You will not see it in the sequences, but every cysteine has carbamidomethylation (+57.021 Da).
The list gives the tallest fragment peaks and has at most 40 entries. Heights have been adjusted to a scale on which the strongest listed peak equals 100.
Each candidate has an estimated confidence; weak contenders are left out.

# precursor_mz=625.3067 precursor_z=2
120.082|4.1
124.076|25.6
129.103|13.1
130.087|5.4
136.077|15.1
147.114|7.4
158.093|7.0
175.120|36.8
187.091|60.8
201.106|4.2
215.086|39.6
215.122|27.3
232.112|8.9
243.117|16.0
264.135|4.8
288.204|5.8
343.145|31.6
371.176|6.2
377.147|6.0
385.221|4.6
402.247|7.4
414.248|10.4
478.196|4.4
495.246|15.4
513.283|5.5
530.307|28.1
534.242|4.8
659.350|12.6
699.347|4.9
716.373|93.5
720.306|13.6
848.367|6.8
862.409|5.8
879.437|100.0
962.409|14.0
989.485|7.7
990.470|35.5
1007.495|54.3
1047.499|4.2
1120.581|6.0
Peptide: no peptide assigned

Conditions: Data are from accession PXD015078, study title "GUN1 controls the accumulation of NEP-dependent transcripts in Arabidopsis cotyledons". The sample material stems from Arabidopsis thaliana. Sample conditions: strain: Col-0; genotype: wild type; material: seedlings (cotyledons); treatment: none (no lincomycin); time: 6 days after sowing; extract: soluble protein fraction. The digesting enzyme was trypsin. Note that the instrument was Q Exactive.